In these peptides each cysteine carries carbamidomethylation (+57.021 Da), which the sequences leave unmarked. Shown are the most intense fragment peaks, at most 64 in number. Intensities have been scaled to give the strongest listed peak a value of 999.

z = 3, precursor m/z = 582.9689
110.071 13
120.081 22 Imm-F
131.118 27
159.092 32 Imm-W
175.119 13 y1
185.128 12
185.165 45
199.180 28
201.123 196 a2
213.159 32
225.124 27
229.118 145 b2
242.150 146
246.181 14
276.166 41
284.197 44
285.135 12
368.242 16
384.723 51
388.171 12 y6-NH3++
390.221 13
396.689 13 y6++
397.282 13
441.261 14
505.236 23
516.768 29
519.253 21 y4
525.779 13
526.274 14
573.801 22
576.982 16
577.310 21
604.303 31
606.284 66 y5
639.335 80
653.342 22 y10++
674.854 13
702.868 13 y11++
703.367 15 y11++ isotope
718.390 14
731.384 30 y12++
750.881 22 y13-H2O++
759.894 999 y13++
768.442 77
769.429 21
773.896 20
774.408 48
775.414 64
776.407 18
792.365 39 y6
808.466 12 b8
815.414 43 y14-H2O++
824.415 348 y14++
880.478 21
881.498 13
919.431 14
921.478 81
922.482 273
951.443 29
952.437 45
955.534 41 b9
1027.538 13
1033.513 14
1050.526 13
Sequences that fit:
- VEGGVRPLFWSTNER (very strong)
Calculated monoisotopic mass: 1745.8849 Da
Mass error: -0.0 ppm
Share of listed intensity explained: 57%
Observed mass: 1745.885 Da
Residues the ladder does not order: R6-L8, T12-E14

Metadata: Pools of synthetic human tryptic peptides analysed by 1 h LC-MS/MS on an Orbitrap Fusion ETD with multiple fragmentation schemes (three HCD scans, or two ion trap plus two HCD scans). Recorded for this sample: run type: standard. The fragmentation method was HCD. These are synthetic peptides, not a digest.